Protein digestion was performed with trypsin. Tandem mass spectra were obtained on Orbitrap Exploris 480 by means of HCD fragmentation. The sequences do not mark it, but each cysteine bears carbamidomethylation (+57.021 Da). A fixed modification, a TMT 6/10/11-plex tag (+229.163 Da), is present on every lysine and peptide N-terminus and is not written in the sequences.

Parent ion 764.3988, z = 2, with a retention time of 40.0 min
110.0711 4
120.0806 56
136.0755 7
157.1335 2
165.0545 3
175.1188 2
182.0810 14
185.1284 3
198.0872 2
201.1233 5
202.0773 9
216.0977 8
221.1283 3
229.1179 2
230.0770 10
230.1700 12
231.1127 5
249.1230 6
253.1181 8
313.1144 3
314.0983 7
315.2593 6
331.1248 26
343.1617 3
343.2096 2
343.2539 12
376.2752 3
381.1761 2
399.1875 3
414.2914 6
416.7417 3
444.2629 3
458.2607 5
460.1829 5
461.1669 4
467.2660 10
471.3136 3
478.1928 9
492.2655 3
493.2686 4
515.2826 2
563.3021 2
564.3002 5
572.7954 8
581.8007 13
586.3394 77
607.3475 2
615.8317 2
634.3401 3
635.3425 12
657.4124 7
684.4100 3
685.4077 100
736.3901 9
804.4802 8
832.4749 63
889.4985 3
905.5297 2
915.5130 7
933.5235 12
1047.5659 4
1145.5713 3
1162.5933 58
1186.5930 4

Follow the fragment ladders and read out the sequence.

The precursor, m/z 764.3988 with charge state 2+, has neutral mass 1526.783 Da.

b series (read from the N-terminus; start 1.007, a proton):
b1 343.2539: +342.2466 = L/I with the terminal +229.16
b2 414.2914: +71.0375 = A
b3 471.3136: +57.0222 = G
b4 586.3394: +115.0258 = D
b5 685.4077: +99.0683 = V
b6 832.4749: +147.0672 = F
b7 933.5235: +101.0486 = T
b8 1047.5659: +114.0424 = N
b9 1162.5933: +115.0274 = D
Final b -> MH+ less water: 347.19 = an unread stretch

Reading, N- to C-terminus: LAGDVFTND(347.19 Da) (unresolved stretches are given as masses). Any L could be I.

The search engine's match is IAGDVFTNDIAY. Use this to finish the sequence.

347.19 Da is IAY, whose residues add up to 347.185.
Its calculated mass is 1526.782 Da, and the precursor gives 1526.783.

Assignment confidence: firm
Matched peaks: 182.0810 (y1 +Y), 253.1181 (y2 +A), 343.2539 (b1 +I), 414.2914 (b2 +A), 471.3136 (b3 +G), 586.3394 (b4 +D), 685.4077 (b5 +V), 832.4749 (b6 +F), 933.5235 (b7 +T), 1047.5659 (b8 +N), 1162.5933 (b9 +D), 915.5130 (b7-H2O), 1145.5713 (b9-NH3), 315.2593 (a1), 657.4124 (a5), 804.4802 (a6), 905.5297 (a7), 157.1335 (int IA-CO), 185.1284 (int IA), 198.0872 (int TN-H2O), 201.1233 (int DI-CO), 216.0977 (int TN), 221.1283 (int FT-CO), 229.1179 (int DI), 230.0770 (int ND), 231.1127 (int FT-H2O), 249.1230 (int FT), 313.1144 (int TND-H2O), 331.1248 (int TND), 343.1617 (int NDI), 478.1928 (int FTND), 120.0806 (Imm-F), 136.0755 (Imm-Y), 230.1700 (intact tag)